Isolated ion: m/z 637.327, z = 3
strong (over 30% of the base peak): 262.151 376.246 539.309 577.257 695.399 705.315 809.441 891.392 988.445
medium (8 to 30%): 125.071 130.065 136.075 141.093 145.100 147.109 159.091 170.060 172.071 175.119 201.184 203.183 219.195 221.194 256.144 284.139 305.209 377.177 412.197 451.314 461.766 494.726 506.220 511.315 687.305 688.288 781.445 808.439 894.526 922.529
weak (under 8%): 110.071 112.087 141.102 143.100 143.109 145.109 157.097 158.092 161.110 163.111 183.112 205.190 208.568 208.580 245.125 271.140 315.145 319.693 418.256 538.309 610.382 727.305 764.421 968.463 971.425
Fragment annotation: y(1) +R (175.12); y(2) +S (262.15); y(3) +D (377.18); y(4) +E (506.22); y(5) +A (577.26); y(6) +Q (705.32); y(7) +W (891.39); y(8) +P (988.45); y(8)(2+) (494.73); b(1) +[iTRAQ8plex]-A (376.25); b(2) +Y (539.31); b(4) +VG (695.40); b(5) +N (809.44); b(6) +L (922.53); y(1)-NH3 (158.09); y(2)-NH3 (245.13); y(6)-H2O (687.31); y(6)-NH3 (688.29); y(8)-NH3 (971.43); a(2) (511.32); a(3) (610.38); a(5) (781.45); internal VG (157.10); internal GN (172.07); internal PW-CO (256.14); internal VGN (271.14); internal PW (284.14); internal WQ (315.15); internal PWQ (412.20); internal PWQAED (727.31); immonium R-NH3 (112.09); immonium Y (136.08); immonium W (159.09)
Suggested sequence: [iTRAQ8plex]-AYVGNLPWQAEDSR - very strong, 99%
PTMs: an iTRAQ 8-plex tag on the N-terminus
Molecular formula: C78[13C]7H128N23[15N]O26
Monoisotopic mass: 1908.9637 Da
Matched intensity: 75%
Bonds covered: 12 of 13
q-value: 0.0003

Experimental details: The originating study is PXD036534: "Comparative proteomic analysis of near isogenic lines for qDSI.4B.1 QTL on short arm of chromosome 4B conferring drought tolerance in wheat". Organism of origin: Triticum aestivum. Near-isogenic wheat lines differing at the drought tolerance QTL qDSI.4B.1 on chromosome 4BS (tolerant versus susceptible isolines) were grown under well-watered or drought stress conditions, and flag leaves were sampled 7 days after anthesis. Leaf proteomes were compared by iTRAQ 8-plex labelling to find proteins behind the tolerance, with three biological replicates. Sample conditions: strain: near-isogenic line pair qDSI.4B.1-8; material: flag leaf; time: 7 days after anthesis; fraction: 8. Digestion protease: trypsin. Instrument for these spectra: Q Exactive HF.